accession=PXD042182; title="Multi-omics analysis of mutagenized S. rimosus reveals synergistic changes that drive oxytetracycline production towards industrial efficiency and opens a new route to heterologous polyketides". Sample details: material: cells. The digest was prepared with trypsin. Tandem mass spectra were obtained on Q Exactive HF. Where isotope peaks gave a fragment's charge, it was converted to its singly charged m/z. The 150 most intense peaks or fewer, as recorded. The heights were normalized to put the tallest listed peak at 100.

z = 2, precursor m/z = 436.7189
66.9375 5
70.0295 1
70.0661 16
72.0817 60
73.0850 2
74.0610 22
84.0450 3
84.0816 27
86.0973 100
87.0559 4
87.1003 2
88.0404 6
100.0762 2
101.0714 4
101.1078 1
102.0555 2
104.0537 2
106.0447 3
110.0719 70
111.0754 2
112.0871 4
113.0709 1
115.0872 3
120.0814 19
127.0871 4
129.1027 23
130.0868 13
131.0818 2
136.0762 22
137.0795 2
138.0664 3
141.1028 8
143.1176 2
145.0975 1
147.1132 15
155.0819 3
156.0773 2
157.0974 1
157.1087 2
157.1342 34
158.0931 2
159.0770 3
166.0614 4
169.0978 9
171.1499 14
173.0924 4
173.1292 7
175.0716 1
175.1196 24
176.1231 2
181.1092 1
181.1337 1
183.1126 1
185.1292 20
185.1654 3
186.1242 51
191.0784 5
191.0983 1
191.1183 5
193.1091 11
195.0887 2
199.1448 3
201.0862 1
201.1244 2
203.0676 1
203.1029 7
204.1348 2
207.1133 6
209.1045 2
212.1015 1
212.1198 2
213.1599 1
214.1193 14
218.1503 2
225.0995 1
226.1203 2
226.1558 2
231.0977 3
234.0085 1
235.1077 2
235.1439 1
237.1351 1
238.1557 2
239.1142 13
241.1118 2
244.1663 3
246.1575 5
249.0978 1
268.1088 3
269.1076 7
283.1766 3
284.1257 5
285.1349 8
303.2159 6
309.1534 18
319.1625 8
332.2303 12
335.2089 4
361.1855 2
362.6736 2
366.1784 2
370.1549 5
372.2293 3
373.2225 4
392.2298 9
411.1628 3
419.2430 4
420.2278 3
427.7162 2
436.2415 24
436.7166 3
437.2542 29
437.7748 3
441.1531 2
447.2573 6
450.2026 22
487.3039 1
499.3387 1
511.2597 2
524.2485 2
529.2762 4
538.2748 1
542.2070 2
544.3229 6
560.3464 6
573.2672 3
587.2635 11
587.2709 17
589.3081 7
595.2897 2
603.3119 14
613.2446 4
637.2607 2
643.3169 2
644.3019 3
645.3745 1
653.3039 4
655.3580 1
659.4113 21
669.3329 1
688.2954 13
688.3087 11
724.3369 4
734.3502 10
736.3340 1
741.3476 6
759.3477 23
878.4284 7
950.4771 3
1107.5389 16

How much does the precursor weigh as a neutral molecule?
Taking the proton mass 1.00728 off the m/z and then multiplying by 2 gives 871.423 Da.

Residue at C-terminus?
Residue: lysine (K).

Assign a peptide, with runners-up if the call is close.
LATHMGDK
Estimated probability: 0.99

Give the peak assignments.
  74.0610 imm(T)
  84.0816 imm(K-NH3)
  86.0973 imm(L/I)
  87.1003 imm(L/I) 13C
  88.0404 imm(D)
  101.1078 imm(K)
  104.0537 imm(M)
  110.0719 imm(H)
  111.0754 imm(H) 13C
  129.1027 y1-H2O
  130.0868 y1-NH3
  147.1132 y1
  157.1342 a2
  185.1292 b2
  212.1198 b4²⁺
  319.1625 y3
  370.1549 int. THM
  427.7162 prec-H2O²⁺
  436.7166 prec²⁺
  441.1531 int. HMGD
  450.2026 y4
  587.2635 y5
  688.3087 y6
  759.3477 y7

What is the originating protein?
UvrABC system protein A (uvrA2, A0ABY3Z1G7), residues 697 to 704.